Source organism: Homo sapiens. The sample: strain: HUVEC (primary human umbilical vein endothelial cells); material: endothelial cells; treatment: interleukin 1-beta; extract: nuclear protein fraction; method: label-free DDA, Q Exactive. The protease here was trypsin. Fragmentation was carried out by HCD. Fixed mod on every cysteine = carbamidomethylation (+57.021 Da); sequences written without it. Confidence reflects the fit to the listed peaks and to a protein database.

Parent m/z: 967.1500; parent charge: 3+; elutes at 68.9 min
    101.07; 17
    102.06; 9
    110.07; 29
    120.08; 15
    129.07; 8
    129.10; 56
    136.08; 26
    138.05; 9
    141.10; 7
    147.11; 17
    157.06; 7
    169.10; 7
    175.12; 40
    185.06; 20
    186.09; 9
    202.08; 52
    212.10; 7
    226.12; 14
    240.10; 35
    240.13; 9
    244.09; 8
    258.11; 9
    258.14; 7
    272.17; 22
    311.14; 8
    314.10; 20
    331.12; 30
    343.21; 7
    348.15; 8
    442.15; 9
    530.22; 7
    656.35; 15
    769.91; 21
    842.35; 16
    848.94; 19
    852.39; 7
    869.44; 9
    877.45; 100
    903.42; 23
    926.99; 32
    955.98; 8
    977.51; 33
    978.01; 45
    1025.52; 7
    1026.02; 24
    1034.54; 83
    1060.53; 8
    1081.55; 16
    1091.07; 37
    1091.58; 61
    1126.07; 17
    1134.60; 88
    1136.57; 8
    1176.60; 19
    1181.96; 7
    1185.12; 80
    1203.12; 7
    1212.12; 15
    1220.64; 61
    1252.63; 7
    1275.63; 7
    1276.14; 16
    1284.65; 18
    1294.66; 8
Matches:
1. SNEQATSLNTVGGTGGIGGVGGTGGVGNRAPR as its M+1 isotope	90%
PTMs: none
Theoretical neutral mass: 2897.4340 Da
Matched intensity: 78%
Protein's organism: Homo sapiens
Residues whose order the peaks leave open: S1-N2, G13-T14, G15-I17, G18-R29
Assignments: 101.07 -> imm Q, 102.06 -> imm E, 141.10 -> AP-CO internal, 169.10 -> AP internal, 175.12 -> y1, 185.06 -> b2-NH3, 202.08 -> b2, 240.10 -> EQ-H2O internal, 240.13 -> TVG-H2O internal, 244.09 -> NE internal, 258.11 -> EQ internal, 258.14 -> TVG internal, 272.17 -> y2, 314.10 -> b3-NH3, 331.12 -> b3, 343.21 -> y3, 442.15 -> b4-NH3, 530.22 -> b5, 656.35 -> y15++, 769.91 -> y18++, 848.94 -> y20++, 877.45 -> y21++, 926.99 -> y22++, 977.51 -> y23++, 978.01 -> y23++ isotope, 1025.52 -> y24-H2O++, 1026.02 -> y24-NH3++, 1034.54 -> y24++, 1081.55 -> y12-NH3, 1091.07 -> y25++, 1091.58 -> y25++ isotope, 1126.07 -> y26-NH3++, 1134.60 -> y26++, 1176.60 -> y27-NH3++, 1185.12 -> y27++, 1212.12 -> y28-NH3++, 1220.64 -> y28++, 1276.14 -> y29-NH3++, 1284.65 -> y29++, 1294.66 -> y15-NH3